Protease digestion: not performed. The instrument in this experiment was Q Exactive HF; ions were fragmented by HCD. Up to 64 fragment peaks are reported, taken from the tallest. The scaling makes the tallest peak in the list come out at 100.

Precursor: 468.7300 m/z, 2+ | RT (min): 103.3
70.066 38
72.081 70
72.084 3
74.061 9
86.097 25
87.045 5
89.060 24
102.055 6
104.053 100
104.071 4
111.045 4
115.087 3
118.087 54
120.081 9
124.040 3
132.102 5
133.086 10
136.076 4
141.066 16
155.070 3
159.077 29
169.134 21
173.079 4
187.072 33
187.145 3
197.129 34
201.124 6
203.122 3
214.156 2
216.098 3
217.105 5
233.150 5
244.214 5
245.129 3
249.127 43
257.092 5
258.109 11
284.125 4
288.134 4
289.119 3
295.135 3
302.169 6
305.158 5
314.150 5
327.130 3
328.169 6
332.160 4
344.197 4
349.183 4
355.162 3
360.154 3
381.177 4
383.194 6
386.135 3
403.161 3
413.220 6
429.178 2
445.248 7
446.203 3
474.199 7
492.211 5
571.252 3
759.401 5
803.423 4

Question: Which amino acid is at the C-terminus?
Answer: Valine [V].

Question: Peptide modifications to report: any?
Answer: No modification to report.

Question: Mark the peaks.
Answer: [(104.053, "M immonium"), (72.081, "V immonium"), (118.087, "y(1)"), (249.127, "y(2)"), (70.066, "P immonium"), (197.129, "int PV"), (187.072, "b(2)"), (159.077, "a(2)"), (169.134, "int PV-CO"), (258.109, "b(3)"), (120.081, "F immonium"), (474.199, "b(5)-H2O"), (445.248, "y(4)"), (328.169, "int PVM"), (102.055, "E immonium"), (314.150, "int SFP-H2O"), (492.211, "b(5)"), (344.197, "int FPV"), (332.160, "int SFP"), (245.129, "int FP"), (571.252, "b(6)-H2O"), (327.130, "b(4)-H2O")]

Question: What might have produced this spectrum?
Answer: GEASFPVMV
Match probability: 99%

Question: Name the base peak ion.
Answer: m/z 104.053 is assigned as M immonium, that is, the immonium ion of methionine.

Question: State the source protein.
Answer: TRPM8 channel-associated factor 1 (TCAF1, Q9Y4C2), residues 33 to 41.

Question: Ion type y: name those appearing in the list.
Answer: y1, y2 and y4.

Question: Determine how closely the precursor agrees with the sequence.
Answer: The mass error is +3.4 ppm, as the calculated m/z is 468.7284.